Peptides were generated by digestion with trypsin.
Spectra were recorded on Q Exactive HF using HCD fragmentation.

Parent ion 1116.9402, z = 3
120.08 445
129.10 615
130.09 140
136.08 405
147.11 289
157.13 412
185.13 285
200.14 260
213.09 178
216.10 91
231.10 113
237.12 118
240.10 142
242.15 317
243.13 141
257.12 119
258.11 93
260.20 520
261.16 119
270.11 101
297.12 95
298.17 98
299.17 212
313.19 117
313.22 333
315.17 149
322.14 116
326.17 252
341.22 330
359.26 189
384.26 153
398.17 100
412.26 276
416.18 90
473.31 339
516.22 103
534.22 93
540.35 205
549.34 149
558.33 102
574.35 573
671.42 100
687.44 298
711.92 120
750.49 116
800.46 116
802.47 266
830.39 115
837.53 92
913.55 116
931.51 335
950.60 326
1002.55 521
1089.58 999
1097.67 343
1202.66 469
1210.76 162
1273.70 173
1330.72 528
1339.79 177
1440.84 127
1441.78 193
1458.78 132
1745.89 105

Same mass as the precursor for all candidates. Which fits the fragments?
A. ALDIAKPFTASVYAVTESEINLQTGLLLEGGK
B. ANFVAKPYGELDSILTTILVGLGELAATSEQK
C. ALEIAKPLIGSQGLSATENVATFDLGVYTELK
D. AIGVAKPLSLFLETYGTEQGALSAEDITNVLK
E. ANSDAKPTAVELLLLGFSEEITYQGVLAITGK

(D)
Matched b and y ions per candidate: 3 for A, 1 for B, 3 for C, 27 for D and 1 for E.

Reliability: very high
Annotation:
  120.08 imm F
  129.10 y1-H2O
  130.09 y1-NH3
  136.08 imm Y
  147.11 y1
  157.13 a2
  185.13 b2
  200.14 AK internal
  213.09 ET-H2O internal
  216.10 TN internal
  231.10 ET internal
  240.10 EQ-H2O internal
  242.15 b3
  243.13 LE internal
  257.12 QGA internal
  258.11 EQ internal
  260.20 y2
  261.16 LF internal
  298.17 PLS internal
  313.22 a4
  315.17 TNV internal
  322.14 TYG internal
  341.22 b4
  359.26 y3
  384.26 a5
  412.26 b5
  416.18 GTEQ internal
  473.31 y4
  540.35 b6
  549.34 b11²⁺
  558.33 PLSLF internal
  574.35 y5
  671.42 PLSLFL internal
  687.44 y6
  711.92 b14-H2O²⁺
  750.49 b8
  802.47 y7
  931.51 y8
  950.60 b10
  1002.55 y9
  1089.58 y10
  1097.67 b11
  1202.66 y11
  1210.76 b12
  1273.70 y12
  1330.72 y13
  1339.79 b13
  1440.84 b14
  1458.78 y14
  1745.89 y17